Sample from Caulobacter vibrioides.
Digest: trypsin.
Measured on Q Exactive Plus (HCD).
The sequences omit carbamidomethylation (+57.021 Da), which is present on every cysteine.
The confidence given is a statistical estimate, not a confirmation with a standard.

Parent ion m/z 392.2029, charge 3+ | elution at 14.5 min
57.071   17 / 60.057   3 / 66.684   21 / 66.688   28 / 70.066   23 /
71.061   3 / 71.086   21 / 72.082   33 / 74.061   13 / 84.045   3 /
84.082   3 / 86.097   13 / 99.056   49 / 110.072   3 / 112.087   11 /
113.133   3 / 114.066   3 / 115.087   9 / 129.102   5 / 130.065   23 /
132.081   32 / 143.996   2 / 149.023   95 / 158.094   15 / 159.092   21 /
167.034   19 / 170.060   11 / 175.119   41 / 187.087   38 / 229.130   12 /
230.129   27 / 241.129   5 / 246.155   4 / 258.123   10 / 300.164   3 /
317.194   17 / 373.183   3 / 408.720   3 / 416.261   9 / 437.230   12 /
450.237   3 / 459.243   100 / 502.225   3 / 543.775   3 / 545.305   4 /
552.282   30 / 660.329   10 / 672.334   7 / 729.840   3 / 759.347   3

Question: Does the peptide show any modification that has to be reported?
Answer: No.

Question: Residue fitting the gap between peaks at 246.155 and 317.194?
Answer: It works out to 71.039, which fits alanine (A) (residue mass 71.037).

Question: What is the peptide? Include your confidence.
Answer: AWTRDEVAAR (0.99)

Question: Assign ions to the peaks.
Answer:
imm. V	72.082
imm. T	74.061
imm. E-H2O	84.045
imm. R-NH3	112.087
y1-NH3+	158.094
imm. W	159.092
y1+	175.119
y2-NH3+	229.130
a2+	230.129
y2+	246.155
b2+	258.123
y3-NH3+	300.164
y3+	317.194
int. TRD	373.183
y7++	408.720
y4+	416.261
y8-H2O++	450.237
y8++	459.243
int. TRDE	502.225
y9-NH3++	543.775
y5+	545.305
y9++	552.282
y6+	660.329
b6+	759.347

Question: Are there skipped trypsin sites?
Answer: The chain stayed uncut after R4, which makes 1.